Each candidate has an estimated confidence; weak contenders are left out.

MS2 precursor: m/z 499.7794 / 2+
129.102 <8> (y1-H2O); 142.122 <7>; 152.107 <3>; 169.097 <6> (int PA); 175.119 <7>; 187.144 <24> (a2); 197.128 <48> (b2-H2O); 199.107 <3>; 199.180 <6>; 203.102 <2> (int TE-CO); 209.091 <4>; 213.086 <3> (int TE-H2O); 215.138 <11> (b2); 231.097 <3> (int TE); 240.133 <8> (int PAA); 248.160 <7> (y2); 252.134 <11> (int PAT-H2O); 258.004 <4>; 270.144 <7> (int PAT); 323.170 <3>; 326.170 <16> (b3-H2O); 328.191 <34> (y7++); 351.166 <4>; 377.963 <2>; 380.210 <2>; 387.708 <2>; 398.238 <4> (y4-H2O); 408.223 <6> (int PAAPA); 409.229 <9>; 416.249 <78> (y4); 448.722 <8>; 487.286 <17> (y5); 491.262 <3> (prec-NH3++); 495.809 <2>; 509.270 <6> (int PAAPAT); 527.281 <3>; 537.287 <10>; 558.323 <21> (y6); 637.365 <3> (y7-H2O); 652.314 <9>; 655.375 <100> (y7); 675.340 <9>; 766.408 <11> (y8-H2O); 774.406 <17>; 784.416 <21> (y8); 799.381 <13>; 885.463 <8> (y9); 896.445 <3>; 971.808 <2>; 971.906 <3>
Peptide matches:
#1 LTEPAAPATK 99%
Modified residues: none | Intensity explained: 78% | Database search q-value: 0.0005 | Organism: Spironucleus salmonicida | Observed mass: 997.544 Da
Probably co-isolated: TPFDGAPHR, charge 2, m/z 499.25; its peaks: y1 175.119, b2 199.107, y3 409.229, y5 537.287, y6 652.314, y7 799.381

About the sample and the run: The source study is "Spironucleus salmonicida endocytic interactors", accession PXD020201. Sample from Spironucleus salmonicida. Conditions of this sample: extract: native anti-HA co-immunoprecipitation eluate. The proteins underwent trypsin digestion. Measured on Orbitrap Fusion Lumos.